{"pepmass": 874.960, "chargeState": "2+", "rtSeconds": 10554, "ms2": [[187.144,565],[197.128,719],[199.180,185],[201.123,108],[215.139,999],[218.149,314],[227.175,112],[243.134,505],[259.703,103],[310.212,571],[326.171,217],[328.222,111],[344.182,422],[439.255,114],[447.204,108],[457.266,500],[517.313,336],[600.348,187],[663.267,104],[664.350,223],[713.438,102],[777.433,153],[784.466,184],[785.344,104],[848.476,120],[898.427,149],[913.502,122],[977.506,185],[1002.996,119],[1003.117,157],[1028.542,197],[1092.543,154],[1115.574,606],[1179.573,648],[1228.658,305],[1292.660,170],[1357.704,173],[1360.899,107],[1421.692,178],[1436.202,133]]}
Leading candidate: ITLEISDEALM(ox)WLAK (confident, 99%)
PTMs: oxidation on M11
Share of listed intensity explained: 85%
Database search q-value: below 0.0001
Protein match: Probable chaperone protein ClpB 1 (clpB1, Q8KG79)
Organism: Chlorobaculum tepidum
Peaks accounted for: a2 187.14; b2-H2O 197.13; y2-NH3 201.12; b2 215.14; y2 218.15; int(LE) 243.13; b3-H2O 310.21; int(TLE-H2O) 326.17; b3 328.22; int(TLE) 344.18; b4-H2O 439.26; int(LM(ox)W) 447.20; b4 457.27; y4 517.31; y5-CH4SO 600.35; y5 664.35; y6-CH4SO 713.44; y6 777.43; y7 848.48; y8 977.51; y9-CH4SO 1028.54; y9 1092.54; y10-CH4SO 1115.57; y10 1179.57; y11-CH4SO 1228.66; y11 1292.66; y12-CH4SO 1357.70; y12 1421.69

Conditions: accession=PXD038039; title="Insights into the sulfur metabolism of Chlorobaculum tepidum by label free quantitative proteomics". Sample from Chlorobaculum tepidum TLS. Recorded for this sample: material: whole cell lysate; time: 40 hours post incubation. The peptides result from digestion with trypsin. Precursors were fragmented using HCD.